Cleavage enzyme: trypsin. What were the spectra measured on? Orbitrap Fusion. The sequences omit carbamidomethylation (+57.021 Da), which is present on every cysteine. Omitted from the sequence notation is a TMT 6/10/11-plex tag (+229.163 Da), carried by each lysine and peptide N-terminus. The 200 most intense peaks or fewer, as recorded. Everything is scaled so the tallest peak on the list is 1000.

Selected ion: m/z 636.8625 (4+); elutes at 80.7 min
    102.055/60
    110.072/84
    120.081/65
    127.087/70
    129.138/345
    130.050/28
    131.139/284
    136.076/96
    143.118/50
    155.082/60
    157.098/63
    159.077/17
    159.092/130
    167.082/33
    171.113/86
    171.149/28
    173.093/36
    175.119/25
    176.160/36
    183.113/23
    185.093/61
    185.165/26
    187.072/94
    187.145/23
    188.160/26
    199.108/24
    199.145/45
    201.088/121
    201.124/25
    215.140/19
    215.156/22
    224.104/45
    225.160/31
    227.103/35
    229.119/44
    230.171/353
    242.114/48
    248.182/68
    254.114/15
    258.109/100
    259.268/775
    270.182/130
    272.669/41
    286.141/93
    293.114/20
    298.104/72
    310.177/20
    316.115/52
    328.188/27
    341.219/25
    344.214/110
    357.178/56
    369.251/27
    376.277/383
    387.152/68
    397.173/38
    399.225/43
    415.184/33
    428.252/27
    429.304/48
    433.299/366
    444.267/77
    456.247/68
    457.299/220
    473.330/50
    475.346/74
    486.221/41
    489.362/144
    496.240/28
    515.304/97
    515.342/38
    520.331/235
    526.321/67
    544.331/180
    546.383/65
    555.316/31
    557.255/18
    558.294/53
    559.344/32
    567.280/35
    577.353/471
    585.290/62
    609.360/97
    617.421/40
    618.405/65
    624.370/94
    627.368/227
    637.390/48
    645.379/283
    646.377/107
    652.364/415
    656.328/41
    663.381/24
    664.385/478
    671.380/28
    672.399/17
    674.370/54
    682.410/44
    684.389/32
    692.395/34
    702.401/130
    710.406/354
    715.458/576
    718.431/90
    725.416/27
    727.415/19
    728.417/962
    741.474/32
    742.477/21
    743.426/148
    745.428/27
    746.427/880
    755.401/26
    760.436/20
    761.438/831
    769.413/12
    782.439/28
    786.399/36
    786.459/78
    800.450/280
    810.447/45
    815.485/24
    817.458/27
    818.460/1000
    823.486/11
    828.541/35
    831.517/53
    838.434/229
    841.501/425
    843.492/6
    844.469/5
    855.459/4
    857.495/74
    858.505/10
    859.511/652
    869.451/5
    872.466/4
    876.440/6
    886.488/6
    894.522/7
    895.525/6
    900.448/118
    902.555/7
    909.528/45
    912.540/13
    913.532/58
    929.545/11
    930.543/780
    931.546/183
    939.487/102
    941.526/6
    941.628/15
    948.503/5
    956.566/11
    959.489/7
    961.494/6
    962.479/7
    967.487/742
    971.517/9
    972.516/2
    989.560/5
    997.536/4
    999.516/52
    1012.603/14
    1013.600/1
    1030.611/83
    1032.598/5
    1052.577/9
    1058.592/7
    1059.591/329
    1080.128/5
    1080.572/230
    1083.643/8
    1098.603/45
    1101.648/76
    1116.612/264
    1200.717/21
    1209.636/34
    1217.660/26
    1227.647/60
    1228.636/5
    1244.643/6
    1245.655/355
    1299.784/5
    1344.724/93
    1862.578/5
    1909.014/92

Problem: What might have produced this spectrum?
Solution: {"NISTTIAEGEVVAVIGPSGSGK": "very high"}

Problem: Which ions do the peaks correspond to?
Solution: imm. E 102.055, internal GP-CO 127.087, reporter ion 129.138, reporter ion 131.139, internal VA-CO 143.118, internal GP 155.082, internal PS-CO 157.098, internal EG-CO 159.077, internal PS-H2O 167.082, internal VA 171.113, internal VV-CO 171.149, internal AE-CO 173.093, internal IS-H2O 183.113, internal PS 185.093, internal EG 187.072, internal TI-CO 187.145, internal VV 199.145, internal AE 201.088, internal IS 201.124, internal TI 215.140, internal GPS-H2O 224.104, internal EV 229.119, whole tag 230.171, internal GPS 242.114, internal AEG 258.109, internal VVA 270.182, internal GEV 286.141, internal EGE-H2O 298.104, internal EVV-H2O 310.177, internal EGE 316.115, internal EVV 328.188, internal AVIG 341.219, b1+ 344.214, internal VVAV 369.251, y1+ 376.277, internal AEGE 387.152, internal EVVA 399.225, internal EGEV 415.184, a2+ 429.304, y2+ 433.299, b2+ 457.299, y3+ 520.331, b3-H2O+ 526.321, b3+ 544.331, y4-H2O+ 559.344, y4+ 577.353, b4-H2O+ 627.368, b4+ 645.379, b4+ M+1 646.377, y5+ 664.385, a5+ 718.431, b5-H2O+ 728.417, y14++ 743.426, b5+ 746.427, y6+ 761.438, y7-H2O+ 800.450, y7+ 818.460, a6+ 831.517, b6-H2O+ 841.501, b6+ 859.511, a7+ 902.555, b7-H2O+ 912.540, b7+ 930.543, b7+ M+1 931.546, y18-H2O++ 941.526, y9-H2O+ 1012.603, y9-H2O+ M+1 1013.600, y9+ 1030.611, b8+ 1059.591, y10-H2O+ 1083.643, b9-H2O+ 1098.603, y10+ 1101.648, b9+ 1116.612, y11+ 1200.717, a10+ 1217.660, b10-H2O+ 1227.647, b10+ 1245.655, y12+ 1299.784, b11+ 1344.724
Apparently also in the isolation window: VDAHWELIPEIK (3+, m/z 636.71): b2+ 444.267, y2+ 489.362, b3+ 515.304, y3+ 618.405, b4+ 652.364, y4+ 715.458, y5+ 828.541, y6+ 941.628, b6+ 967.487, b7+ 1080.572